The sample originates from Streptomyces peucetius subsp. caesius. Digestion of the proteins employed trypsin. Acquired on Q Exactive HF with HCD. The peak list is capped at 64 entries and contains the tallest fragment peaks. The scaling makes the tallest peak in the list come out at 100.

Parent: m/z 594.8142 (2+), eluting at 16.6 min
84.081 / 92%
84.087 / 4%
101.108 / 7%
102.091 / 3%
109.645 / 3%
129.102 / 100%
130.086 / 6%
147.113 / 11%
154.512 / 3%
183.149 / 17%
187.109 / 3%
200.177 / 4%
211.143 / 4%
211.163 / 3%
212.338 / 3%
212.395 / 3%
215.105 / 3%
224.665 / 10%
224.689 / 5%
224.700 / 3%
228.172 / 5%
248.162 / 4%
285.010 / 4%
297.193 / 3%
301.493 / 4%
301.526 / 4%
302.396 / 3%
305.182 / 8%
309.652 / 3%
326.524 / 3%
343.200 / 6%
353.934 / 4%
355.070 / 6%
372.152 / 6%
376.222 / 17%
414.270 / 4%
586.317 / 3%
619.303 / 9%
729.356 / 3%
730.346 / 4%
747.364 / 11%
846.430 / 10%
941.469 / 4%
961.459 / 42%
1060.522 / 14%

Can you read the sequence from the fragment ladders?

Neutral mass 1187.614 Da (precursor m/z 594.8142, 2+).

In the y series, reading runs from the C-terminus and begins at water plus a proton (19.018):
y1 147.113: +128.095 = K
y2 248.162: +101.049 = T
y3 305.182: +57.020 = G
y4 376.222: +71.040 = A
y6 619.303: +243.081 = a gap that could be D + Q, or E + N, or G + W
y7 747.364: +128.061 = Q
y8 846.430: +99.066 = V
y9 961.459: +115.029 = D
y10 1060.522: +99.063 = V
The last y ion falls 128.10 short of MH+, which corresponds to K

The b series goes from the N-terminus, and its starting value is a proton (1.007):
b2 228.172: +227.165 = a gap that could be K + V
b3 343.200: +115.028 = D
b(n) 941.469: +598.269 = a gap (residues unknown)
MH+ minus water minus the last b ion: 229.14 = a gap that could be K + T

Result: KVDVQ<gap 243.081>AGTK, incomplete where a mass is shown.

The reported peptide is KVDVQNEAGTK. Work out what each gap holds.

243.081 Da is NE, whose residues add up to 243.086.
The peptide's calculated mass is 1187.615 Da.

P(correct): 99%
Matched peaks:
84.08	K-NH3 immonium
101.11	a1
129.10	y1-H2O
130.09	y1-NH3
147.11	y1
200.18	a2
211.14	b2-NH3
228.17	b2
248.16	y2
305.18	y3
343.20	b3
372.15	int(QNE)
376.22	y4
619.30	y6
729.36	y7-H2O
730.35	y7-NH3
747.36	y7
846.43	y8
941.47	b9
961.46	y9
1060.52	y10